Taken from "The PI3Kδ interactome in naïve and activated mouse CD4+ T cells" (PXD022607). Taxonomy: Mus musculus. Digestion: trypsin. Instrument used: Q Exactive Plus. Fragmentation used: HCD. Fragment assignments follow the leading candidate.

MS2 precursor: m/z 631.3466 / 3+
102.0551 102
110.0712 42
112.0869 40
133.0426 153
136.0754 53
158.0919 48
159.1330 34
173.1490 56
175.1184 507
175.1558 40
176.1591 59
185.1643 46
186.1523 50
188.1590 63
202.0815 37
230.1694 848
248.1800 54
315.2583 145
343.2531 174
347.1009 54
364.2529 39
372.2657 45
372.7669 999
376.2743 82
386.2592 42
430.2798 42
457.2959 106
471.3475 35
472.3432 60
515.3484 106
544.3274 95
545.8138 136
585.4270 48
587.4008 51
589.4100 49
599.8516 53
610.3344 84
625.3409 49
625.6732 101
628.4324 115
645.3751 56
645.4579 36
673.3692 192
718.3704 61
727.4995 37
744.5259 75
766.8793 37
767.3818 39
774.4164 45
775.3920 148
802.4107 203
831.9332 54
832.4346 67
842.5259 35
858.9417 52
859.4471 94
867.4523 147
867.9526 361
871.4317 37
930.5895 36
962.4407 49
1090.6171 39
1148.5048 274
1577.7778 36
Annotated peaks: 102.0551: imm. E, 112.0869: imm. R-NH3, 133.0426: imm. C(cam), 158.0919: y1-NH3, 175.1184: y1, 202.0815: int(NS), 230.1694: intact tag, 315.2583: a1, 343.2531: b1, 347.1009: int(C(cam)AD), 364.2529: y4-NH3^2+, 372.7669: y4^2+, 430.2798: y5^2+, 457.2959: b2, 471.3475: int(LK(tmt)), 515.3484: y2-NH3, 544.3274: b3, 545.8138: y7^2+, 610.3344: y8^2+, 625.3409: parent-H2O^3+, 625.6732: parent-NH3^3+, 628.4324: y3-NH3, 645.3751: a4, 645.4579: y3, 673.3692: b4, 718.3704: y10^2+, 727.4995: y4-NH3, 744.5259: y4, 766.8793: y11-NH3^2+, 767.3818: y11-NH3^2+ 13C, 774.4164: a5, 775.3920: y11^2+, 802.4107: b5, 842.5259: y5-NH3, 930.5895: y6, 962.4407: b6, 1090.6171: y7, 1148.5048: b8
Best candidate: (tmt)-LNSEEC(cam)ADVLK(tmt)R (99%)
Modified residues: a TMT 6/10/11-plex tag on the N-terminus, carbamidomethylation on C6 and a TMT 6/10/11-plex tag on K11; Theoretical neutral mass: 1891.0239 Da; Precursor mass error: -3.1 ppm; Intensity explained: 75%; Bond coverage: 10 of 11; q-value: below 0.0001; Organism: Mus musculus; Order taken from the database: L10-K11